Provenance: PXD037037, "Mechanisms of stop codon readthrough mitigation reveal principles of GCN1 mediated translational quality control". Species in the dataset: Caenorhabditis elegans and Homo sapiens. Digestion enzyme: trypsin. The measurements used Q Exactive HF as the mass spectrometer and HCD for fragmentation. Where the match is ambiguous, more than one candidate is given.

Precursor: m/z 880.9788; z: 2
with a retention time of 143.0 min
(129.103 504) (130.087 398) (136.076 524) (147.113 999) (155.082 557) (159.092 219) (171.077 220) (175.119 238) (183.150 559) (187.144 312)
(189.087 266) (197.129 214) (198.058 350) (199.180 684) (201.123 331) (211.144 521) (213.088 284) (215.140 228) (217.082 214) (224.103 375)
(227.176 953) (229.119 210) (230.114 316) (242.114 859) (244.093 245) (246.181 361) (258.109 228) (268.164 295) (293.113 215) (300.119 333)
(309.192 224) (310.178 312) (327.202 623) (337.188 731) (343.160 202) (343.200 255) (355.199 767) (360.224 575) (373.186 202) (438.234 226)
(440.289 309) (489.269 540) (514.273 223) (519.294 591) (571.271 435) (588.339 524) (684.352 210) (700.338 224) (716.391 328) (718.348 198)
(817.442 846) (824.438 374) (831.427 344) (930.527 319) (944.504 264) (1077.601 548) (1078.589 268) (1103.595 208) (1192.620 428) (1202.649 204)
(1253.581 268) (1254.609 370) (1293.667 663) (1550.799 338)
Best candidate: LPGSLTDFITQVENVK (0.99)
Mods: none
Precursor error: +4.2 ppm
Share of listed intensity explained: 68%
Source protein: TPR_REGION domain-containing protein (ttc-17, Q22554)
Location: 47-62
Taxon: Caenorhabditis elegans
Measured neutral mass: 1759.943 Da
Interpreted peaks: [(129.103, "y1-H2O"), (130.087, "y1-NH3"), (147.113, "y1"), (155.082, "int. PG"), (183.150, "a2"), (187.144, "int. LT-CO"), (189.087, "int. TD-CO"), (197.129, "int. LT-H2O"), (201.123, "int. SL"), (211.144, "b2"), (215.140, "int. LT"), (217.082, "int. TD"), (224.103, "int. PGS-H2O"), (229.119, "int. VE"), (230.114, "int. TQ"), (242.114, "int. PGS"), (244.093, "int. EN"), (246.181, "y2"), (268.164, "b3"), (327.202, "a4"), (337.188, "b4-H2O"), (343.160, "int. VEN"), (343.200, "y3-NH3"), (355.199, "b4"), (360.224, "y3"), (489.269, "y4"), (571.271, "int. PGSLTD"), (588.339, "y5"), (684.352, "b7"), (716.391, "y6"), (817.442, "y7"), (824.438, "y15(2+)"), (831.427, "b8"), (930.527, "y8"), (944.504, "b9"), (1077.601, "y9"), (1192.620, "y10"), (1293.667, "y11"), (1550.799, "y14")]